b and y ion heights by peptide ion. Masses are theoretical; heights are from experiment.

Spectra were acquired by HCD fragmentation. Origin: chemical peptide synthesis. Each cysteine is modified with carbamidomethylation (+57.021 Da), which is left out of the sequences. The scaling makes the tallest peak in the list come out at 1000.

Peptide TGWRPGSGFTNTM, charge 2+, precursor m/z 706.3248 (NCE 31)
150.058,350(y1)  159.076,170(b2)  251.106,780(y2)  345.156,110(b3)  365.149,90(y3)
466.197,60(y4)  473.730,130(b9++)  501.257,1000(b4)  524.254,230(b10++)  581.275,280(b11++)
631.799,470(b12++)  655.331,100(b6)  742.363,160(b7)  799.385,290(b8)  911.393,260(y9)
946.453,800(b9)  1047.501,670(b10)  1067.494,110(y10)  1161.544,660(b11)  1253.573,40(y11)
1262.591,70(b12)

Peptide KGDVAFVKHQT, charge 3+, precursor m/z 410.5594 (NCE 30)
120.066,469(y1)  186.124,156(b2)  248.124,281(y2)  306.677,125(y5++)  385.183,906(y3)
400.219,719(b4)  415.730,156(y7++)  465.264,219(y8++)  471.256,937(b5)  491.777,375(b9++)
513.278,1000(y4)  551.288,469(y10++)  612.346,750(y5)  618.325,563(b6)  717.393,156(b7)
759.415,531(y6)  830.452,312(y7)

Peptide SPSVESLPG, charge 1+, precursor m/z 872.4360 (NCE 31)
173.092,598(y2)  185.092,414(b2)  272.124,287(b3)  371.193,402(b4)  500.235,1000(b5)
587.267,598(b6)  700.351,448(b7)  797.404,92(b8)

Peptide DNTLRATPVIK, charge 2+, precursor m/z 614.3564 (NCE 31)
147.113,520(y1)  230.077,40(b2)  260.197,430(y2)  331.125,30(b3)  359.265,10(y3)
386.701,90(b7++)  435.227,170(b8++)  456.318,120(y4)  484.762,40(b9++)  499.821,20(y9++)
541.304,10(b10++)  556.843,220(y10++)  600.310,30(b5)  628.403,20(y6)  671.347,30(b6)
772.395,330(b7)  897.588,10(y8)  968.516,1000(b9)  998.636,20(y9)  1081.600,380(b10)

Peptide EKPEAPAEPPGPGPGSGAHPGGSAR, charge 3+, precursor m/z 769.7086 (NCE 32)
175.119,20(y1)  258.145,30(b2)  272.646,20(y6++)  341.175,30(y7++)  355.198,20(b3)
447.231,40(y5)  484.240,30(b4)  525.757,90(y12++)  544.284,320(y6)  554.268,30(y13++)
555.277,120(b5)  602.794,100(y14++)  631.305,50(y15++)  679.832,90(y16++)  681.343,60(y7)
706.346,20(b15++)  728.358,1000(y17++)  809.401,50(y9)  852.410,90(b8)  876.924,150(y20++)
896.433,30(y10)  912.443,60(y21++)  953.455,20(y11)  1025.490,60(y23++)  1050.508,70(y12)
1103.537,20(b11)  1107.529,50(y13)  1204.582,60(y14)  1261.603,50(y15)  1358.656,50(y16)
1455.709,60(y17)

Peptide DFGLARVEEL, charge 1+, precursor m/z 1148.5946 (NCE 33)
263.103,30(b2)  320.124,210(b3)  433.208,110(b4)  504.245,80(b5)  645.357,40(y5)
660.346,150(b6)  716.394,30(y6)  886.499,40(y8)  888.457,140(b8)  1017.500,140(b9)
1033.568,1000(y9)

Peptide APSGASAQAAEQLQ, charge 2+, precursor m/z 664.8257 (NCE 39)
147.076,1000(y1)  169.097,50(b2)  256.129,30(b3)  260.160,400(y2)  313.151,240(b4)
384.188,130(b5)  471.220,130(b6)  542.257,100(b7)  670.315,250(b8)  741.353,220(b9)
812.390,80(b10)  941.432,40(b11)  1069.491,20(b12)

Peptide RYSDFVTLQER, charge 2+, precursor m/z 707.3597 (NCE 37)
175.119,1000(y1)  304.162,81(y2)  407.204,54(b3)  432.220,81(y3)  435.211,54(b7++)
522.231,946(b4)  545.304,54(y4)  646.352,135(y5)  669.299,297(b5)  745.420,135(y6)
768.367,216(b6)  869.415,270(b7)  892.489,811(y7)  982.499,216(b8)  1007.516,81(y8)
1094.548,270(y9)  1110.558,108(b9)  1239.600,162(b10)  1257.611,243(y10)

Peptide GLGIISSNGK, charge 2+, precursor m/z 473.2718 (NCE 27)
147.113,20(y1)  171.113,250(b2)  204.134,20(y2)  228.134,280(b3)  303.166,40(y6++)
318.177,40(y3)  341.218,160(b4)  405.209,80(y4)  454.302,20(b5)  492.241,420(y5)
605.325,1000(y6)  718.409,90(y7)  775.431,610(y8)

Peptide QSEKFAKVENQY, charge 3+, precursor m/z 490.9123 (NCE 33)
182.081,1000(y1)  216.098,70(b2)  310.140,30(y2)  345.140,50(b3)  410.222,20(b7++)
473.235,40(b4)  524.277,170(b9++)  581.299,470(b10++)  620.304,50(b5)  645.328,30(b11++)
691.341,180(b6)  819.436,20(b7)  1047.547,30(b9)

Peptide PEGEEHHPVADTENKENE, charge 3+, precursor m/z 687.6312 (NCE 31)
148.060,364(y1)  227.103,740(b2)  262.103,1000(y2)  284.124,130(b3)  391.146,195(y3)
408.667,857(b7++)  413.167,195(b4)  457.194,169(b8++)  506.728,480(b9++)  519.241,338(y4)
599.760,299(b11++)  623.283,143(y11++)  633.284,636(y5)  650.284,377(b12++)  679.268,688(b6)
691.813,39(y12++)  714.805,273(b13++)  762.326,714(y6)  771.826,468(b14++)  816.327,701(b7)
835.874,247(b15++)  863.374,65(y7)  889.385,299(y15++)  900.395,416(b16++)  917.896,182(y16++)
982.417,65(y17++)  1012.448,52(b9)  1049.438,130(y9)  1083.485,52(b10)  1198.512,52(b11)
1245.559,104(y11)

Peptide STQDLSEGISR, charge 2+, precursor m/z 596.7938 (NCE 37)
175.119,220(y1)  189.087,160(b2)  262.151,210(y2)  317.146,20(b3)  375.235,50(y3)
432.173,110(b4)  432.257,550(y4)  561.299,290(y5)  648.331,1000(y6)  761.415,560(y7)
876.442,670(y8)  1004.501,210(y9)

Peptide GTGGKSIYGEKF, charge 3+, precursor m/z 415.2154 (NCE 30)
159.076,630(b2)  166.086,280(y1)  216.098,20(b3)  240.626,20(y4++)  294.181,830(y2)
322.158,190(y5++)  401.214,120(b5)  423.224,130(y3)  480.245,1000(y4)  486.263,80(y8++)
488.246,190(b6)  514.774,150(y9++)  539.780,50(b11++)  543.285,870(y10++)  601.330,270(b7)
643.309,720(y5)  756.393,140(y6)  764.394,40(b8)  843.425,380(y7)